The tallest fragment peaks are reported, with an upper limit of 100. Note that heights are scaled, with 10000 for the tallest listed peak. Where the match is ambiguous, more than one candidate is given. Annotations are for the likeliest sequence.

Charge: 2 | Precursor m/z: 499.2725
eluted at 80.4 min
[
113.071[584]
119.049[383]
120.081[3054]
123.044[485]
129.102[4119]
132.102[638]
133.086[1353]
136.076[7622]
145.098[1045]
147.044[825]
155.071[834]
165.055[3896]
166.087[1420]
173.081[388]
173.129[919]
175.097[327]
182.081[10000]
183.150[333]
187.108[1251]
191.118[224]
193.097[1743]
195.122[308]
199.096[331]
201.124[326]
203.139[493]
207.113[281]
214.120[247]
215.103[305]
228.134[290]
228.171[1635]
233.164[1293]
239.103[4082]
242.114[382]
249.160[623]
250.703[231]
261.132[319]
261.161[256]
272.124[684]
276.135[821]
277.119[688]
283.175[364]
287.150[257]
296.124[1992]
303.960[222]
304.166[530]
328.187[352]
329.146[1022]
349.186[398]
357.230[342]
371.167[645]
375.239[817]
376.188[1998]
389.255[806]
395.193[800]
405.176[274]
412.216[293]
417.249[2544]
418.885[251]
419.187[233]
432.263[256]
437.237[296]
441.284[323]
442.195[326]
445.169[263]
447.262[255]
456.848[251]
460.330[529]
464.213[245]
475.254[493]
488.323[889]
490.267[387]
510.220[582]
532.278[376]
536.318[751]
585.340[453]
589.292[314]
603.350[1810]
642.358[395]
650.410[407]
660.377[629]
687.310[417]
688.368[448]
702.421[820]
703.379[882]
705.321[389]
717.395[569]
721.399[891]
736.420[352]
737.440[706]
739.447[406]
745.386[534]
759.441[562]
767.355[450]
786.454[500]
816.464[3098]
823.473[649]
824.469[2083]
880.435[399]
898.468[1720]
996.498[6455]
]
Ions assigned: y1 = 182.08, y2 = 239.10, y3 = 296.12, y4 = 395.19, y5 = 510.22, y8 = 898.47, b2 = 228.17, b3 = 375.24, b4 = 488.32, b5 = 603.35, b6 = 702.42, b7 = 759.44, b8 = 816.46, b3-H2O = 357.23, b5-H2O = 585.34, a4 = 460.33, prec-H2O++ = 490.27, internal-VGG = 214.12, internal-DVG = 272.12, internal-IDV = 328.19, internal-DVGG = 329.15, internal-FID = 376.19, internal-KFI = 389.26, internal-FIDV = 475.25, Imm-F = 120.08, Imm-Y = 136.08
First choice: VKFIDVGGY - very high
Modified residues: none
Formula: C48H72N10O13
Monoisotopic mass: 996.5280 Da
Intensity explained: 46%
Bond coverage: 8 of 8
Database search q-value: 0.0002
Protein match: Serine/threonine-protein phosphatase 1 regulatory subunit 10 (PPP1R10, Q96QC0)
Position in protein: 64-72
Order not fixed by the main ion series: none

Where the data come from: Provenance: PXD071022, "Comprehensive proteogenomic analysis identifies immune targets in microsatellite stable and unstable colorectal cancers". The specimen is from Homo sapiens. Experimental condition: material: primary tumor tissue (colon); clinical group: colorectal adenocarcinoma; extract: HLA class I peptides (W6/32 immunoprecipitation). No enzymatic digestion preceded the measurement of these peptides. Run on Orbitrap Ascend.